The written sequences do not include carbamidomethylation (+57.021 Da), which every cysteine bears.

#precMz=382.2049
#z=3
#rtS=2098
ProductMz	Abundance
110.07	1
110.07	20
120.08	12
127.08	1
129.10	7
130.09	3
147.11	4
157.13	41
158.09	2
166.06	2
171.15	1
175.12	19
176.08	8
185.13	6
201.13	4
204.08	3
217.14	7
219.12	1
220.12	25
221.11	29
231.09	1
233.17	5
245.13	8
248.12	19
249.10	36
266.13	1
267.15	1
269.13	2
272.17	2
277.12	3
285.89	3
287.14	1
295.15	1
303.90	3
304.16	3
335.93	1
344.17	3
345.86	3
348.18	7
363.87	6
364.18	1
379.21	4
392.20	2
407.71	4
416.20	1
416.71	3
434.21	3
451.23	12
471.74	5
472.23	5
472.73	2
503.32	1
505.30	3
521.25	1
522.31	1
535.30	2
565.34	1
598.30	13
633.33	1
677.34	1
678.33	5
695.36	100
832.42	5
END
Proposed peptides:
* ALQHPFFER - confident
Chemical formula: C54H77N15O13; Bond coverage: 7 of 8; Protein's organism: Homo sapiens; Neutral mass: 1143.593 Da
Assigned peaks: immonium H at 110.07, immonium F at 120.08, a_2 at 157.13, y_1-NH3 at 158.09, y_1 at 175.12, b_2 at 185.13, internal PF-CO at 217.14, internal PF at 245.13, internal QH at 266.13, internal FE at 277.12, y_2-NH3 at 287.14, y_2 at 304.16, y_5 2+ at 348.18, internal LQH at 379.21, internal PFF at 392.20, y_6-H2O 2+ at 407.71, y_6 2+ at 416.71, y_3-NH3 at 434.21, y_3 at 451.23, y_7-H2O 2+ at 471.74, y_7-NH3 2+ at 472.23, internal PFFE at 521.25, y_4 at 598.30, y_5-NH3 at 678.33, y_5 at 695.36, y_6 at 832.42

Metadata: The analysed material came from Homo sapiens. Fragmentation by HCD.